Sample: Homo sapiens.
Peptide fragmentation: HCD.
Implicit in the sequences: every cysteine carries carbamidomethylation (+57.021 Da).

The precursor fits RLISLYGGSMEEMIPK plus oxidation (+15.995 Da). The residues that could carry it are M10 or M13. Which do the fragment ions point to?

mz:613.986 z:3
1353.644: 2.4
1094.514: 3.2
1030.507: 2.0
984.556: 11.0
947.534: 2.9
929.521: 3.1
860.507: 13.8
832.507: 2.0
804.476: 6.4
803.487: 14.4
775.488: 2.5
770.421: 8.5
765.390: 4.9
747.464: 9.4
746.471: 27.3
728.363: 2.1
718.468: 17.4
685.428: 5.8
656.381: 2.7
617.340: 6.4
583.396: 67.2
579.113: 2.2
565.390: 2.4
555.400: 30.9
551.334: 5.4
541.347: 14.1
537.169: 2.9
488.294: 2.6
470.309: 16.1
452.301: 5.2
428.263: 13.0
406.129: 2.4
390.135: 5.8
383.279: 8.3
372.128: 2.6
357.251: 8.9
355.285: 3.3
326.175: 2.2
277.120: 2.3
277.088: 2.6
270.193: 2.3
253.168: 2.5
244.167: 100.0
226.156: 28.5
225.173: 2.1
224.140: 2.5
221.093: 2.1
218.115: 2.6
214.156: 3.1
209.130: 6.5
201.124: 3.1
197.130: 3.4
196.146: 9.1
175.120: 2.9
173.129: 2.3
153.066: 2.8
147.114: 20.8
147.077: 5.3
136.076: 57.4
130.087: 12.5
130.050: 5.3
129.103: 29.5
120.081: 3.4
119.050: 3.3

The modification must be on M10, not on M13, to fit y4 at 488.294 and y5 at 617.340. M10 is the site: RLISLYGGSM[+15.9949]EEMIPK.

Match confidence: 99%
Identified fragments: y1 (147.114) | y2 (244.167) | y3 (357.251) | y4 (488.294) | y5 (617.340) | b2 (270.193) | b3 (383.279) | b4 (470.309) | b5 (583.396) | b7 (803.487) | b8 (860.507) | b9 (947.534) | y1-H2O (129.103) | y1-NH3 (130.087) | y2-H2O (226.156) | y6-H2O (728.363) | b2-NH3 (253.168) | b4-H2O (452.301) | b5-H2O (565.390) | b9-H2O (929.521) | a3 (355.285) | a5 (555.400) | a7 (775.488) | a8 (832.507) | internal-IS-CO (173.129) | internal-IS (201.124) | internal-YG (221.093) | internal-M[+15.9949]E (277.088) | internal-EEM-H2O (372.128) | internal-EEM (390.135) | internal-M[+15.9949]EE (406.129) | internal-M[+15.9949]EEM (537.169) | imm. Y (136.076)